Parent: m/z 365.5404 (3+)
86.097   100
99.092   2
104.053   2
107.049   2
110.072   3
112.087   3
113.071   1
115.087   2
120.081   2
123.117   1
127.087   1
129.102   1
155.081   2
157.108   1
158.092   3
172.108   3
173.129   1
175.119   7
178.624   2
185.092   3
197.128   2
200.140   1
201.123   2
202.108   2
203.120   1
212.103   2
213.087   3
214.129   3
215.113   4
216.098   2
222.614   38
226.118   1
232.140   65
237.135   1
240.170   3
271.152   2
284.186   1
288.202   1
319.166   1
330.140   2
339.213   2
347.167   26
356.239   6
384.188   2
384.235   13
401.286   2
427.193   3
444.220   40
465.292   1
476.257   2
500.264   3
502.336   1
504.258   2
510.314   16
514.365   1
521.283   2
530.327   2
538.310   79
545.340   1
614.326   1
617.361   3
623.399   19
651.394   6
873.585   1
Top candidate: [+57.0215]-RGIPGLPDGR 75%
Fragment ions:
86.097   100 "immonium L/I"
99.092   2 "n/a"
104.053   2 "n/a"
107.049   2 "n/a"
110.072   3 "n/a"
112.087   3 "immonium R-NH3"
113.071   1 "n/a"
115.087   2 "n/a"
120.081   2 "n/a"
123.117   1 "n/a"
127.087   1 "int(PG-CO)"
129.102   1 "n/a"
155.081   2 "int(PG)"
157.108   1 "y1-H2O"
158.092   3 "y1-NH3"
172.108   3 "n/a"
173.129   1 "n/a"
175.119   7 "y1"
178.624   2 "n/a"
185.092   3 "int(PD-CO)"
197.128   2 "n/a"
200.140   1 "n/a"
201.123   2 "n/a"
202.108   2 "n/a"
203.120   1 "n/a"
212.103   2 "n/a"
213.087   3 "int(PD)"
214.129   3 "b1"
215.113   4 "y2-NH3"
216.098   2 "n/a"
222.614   38 "y4++"
226.118   1 "n/a"
232.140   65 "y2"
237.135   1 "n/a"
240.170   3 "n/a"
271.152   2 "b2"
284.186   1 "n/a"
288.202   1 "n/a"
319.166   1 "n/a"
330.140   2 "y3-NH3"
339.213   2 "n/a"
347.167   26 "y3"
356.239   6 "a3"
384.188   2 "n/a"
384.235   13 "b3"
401.286   2 "n/a"
427.193   3 "y4-NH3"
444.220   40 "y4"
465.292   1 "n/a"
476.257   2 "n/a"
500.264   3 "n/a"
502.336   1 "n/a"
504.258   2 "n/a"
510.314   16 "a5"
514.365   1 "n/a"
521.283   2 "b5-NH3"
530.327   2 "n/a"
538.310   79 "b5"
545.340   1 "n/a"
614.326   1 "y6"
617.361   3 "n/a"
623.399   19 "a6"
651.394   6 "b6"
873.585   1 "n/a"

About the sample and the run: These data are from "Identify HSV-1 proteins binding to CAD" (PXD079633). Species sampled: Homo sapiens. Sample conditions: strain: HEK293T; material: cell lysate; genotype: overexpression of Flag-tagged CAD; treatment: HSV-1 infection. Digestion protease: trypsin. Instrument = Q Exactive; fragmentation = HCD.